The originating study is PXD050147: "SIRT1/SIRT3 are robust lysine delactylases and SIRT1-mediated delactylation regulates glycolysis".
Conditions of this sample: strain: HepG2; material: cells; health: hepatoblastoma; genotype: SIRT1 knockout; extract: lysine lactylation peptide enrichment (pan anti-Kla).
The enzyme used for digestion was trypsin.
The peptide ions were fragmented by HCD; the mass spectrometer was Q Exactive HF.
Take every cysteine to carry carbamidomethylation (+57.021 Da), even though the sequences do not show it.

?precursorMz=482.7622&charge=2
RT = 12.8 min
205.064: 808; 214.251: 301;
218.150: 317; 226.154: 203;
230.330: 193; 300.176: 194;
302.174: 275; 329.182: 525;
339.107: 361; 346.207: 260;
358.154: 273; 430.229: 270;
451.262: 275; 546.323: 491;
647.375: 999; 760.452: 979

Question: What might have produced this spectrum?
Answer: GM[Oxidation]ITK[Lactyl]QAK (prob. 0.90)

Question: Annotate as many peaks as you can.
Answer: 205.064 = b2+, 218.150 = y2+, 329.182 = y3-NH3+, 346.207 = y3+, 430.229 = int. TK[Lactyl]Q, 546.323 = y4+, 647.375 = y5+, 760.452 = y6+

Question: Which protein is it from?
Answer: Serine/threonine-protein phosphatase PP1-gamma catalytic subunit (PPP1CC, P36873), residues 315 to 322.

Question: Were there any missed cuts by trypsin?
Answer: No.

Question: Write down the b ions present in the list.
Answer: b2.